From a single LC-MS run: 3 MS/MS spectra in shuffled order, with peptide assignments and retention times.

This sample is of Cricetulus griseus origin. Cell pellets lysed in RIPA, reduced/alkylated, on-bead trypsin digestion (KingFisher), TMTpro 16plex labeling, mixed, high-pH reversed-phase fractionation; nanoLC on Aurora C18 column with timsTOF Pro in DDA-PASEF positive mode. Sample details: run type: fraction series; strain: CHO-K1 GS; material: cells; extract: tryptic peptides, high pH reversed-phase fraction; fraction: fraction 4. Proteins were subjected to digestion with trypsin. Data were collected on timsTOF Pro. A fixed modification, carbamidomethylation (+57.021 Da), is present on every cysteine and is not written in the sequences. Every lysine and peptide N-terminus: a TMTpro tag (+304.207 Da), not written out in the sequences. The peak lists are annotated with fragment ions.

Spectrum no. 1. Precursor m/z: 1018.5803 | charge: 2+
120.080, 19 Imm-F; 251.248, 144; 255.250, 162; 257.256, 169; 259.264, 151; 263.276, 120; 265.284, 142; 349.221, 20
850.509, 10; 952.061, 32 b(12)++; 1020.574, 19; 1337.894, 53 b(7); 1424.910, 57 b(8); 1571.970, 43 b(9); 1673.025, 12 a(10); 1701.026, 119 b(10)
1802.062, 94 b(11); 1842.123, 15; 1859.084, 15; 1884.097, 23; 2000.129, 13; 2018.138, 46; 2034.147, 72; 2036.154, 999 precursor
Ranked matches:
1) KLFIGGLSFETTD: 99%
RT (min): 149.6

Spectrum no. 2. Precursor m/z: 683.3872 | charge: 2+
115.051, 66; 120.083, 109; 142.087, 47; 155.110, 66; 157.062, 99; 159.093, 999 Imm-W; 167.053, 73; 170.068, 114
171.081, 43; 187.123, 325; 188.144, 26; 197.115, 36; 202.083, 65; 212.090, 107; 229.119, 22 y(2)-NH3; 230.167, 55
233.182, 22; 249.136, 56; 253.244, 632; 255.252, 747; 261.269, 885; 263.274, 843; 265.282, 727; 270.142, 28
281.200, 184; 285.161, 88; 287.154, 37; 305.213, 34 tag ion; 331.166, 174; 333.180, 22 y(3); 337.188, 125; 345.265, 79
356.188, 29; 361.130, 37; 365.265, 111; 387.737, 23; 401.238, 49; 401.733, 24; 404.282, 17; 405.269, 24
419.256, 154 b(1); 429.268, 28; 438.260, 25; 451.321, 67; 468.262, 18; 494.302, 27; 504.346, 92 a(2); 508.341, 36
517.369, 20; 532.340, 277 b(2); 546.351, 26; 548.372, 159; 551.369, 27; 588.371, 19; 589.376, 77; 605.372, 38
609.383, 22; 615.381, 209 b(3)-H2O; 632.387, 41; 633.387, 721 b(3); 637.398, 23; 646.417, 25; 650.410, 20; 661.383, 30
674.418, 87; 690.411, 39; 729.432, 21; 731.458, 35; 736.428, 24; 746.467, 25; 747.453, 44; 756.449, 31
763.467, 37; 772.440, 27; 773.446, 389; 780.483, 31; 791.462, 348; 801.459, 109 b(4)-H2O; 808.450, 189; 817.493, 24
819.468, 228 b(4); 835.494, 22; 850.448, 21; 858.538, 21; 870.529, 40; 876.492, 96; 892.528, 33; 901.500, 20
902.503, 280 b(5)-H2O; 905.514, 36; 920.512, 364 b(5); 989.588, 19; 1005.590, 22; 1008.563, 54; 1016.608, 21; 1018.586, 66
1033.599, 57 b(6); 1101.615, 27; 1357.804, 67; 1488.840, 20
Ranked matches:
1) NLTWTLSNL: 95%
RT (min): 157.1

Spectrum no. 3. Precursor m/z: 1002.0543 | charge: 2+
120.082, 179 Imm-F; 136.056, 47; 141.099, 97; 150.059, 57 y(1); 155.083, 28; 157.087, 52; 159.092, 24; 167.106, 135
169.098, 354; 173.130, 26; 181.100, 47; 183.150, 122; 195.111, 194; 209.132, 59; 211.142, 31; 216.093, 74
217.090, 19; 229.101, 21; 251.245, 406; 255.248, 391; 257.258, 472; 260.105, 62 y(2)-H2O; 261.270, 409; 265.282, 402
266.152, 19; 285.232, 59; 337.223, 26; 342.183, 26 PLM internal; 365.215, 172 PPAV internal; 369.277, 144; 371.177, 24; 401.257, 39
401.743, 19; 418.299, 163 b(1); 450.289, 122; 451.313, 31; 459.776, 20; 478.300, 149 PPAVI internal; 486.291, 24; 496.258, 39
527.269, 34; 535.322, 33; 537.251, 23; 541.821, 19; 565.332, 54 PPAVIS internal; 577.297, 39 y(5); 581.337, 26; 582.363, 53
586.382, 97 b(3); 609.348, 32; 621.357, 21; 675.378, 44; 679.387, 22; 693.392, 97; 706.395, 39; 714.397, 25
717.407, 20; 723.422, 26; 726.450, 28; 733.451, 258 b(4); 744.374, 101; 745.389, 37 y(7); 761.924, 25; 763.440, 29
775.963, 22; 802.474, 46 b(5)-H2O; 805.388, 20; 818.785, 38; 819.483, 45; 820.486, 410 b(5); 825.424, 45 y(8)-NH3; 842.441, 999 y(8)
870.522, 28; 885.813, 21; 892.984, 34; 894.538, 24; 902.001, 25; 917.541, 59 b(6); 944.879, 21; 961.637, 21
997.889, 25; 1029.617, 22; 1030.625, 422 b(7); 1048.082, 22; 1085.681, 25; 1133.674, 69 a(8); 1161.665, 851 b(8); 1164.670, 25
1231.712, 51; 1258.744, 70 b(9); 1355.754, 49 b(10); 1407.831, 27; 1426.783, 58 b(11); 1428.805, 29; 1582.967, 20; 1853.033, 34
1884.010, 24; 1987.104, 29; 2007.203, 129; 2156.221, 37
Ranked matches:
1) LPAFSPLMPPAVISQM: 99%
RT (min): 174.5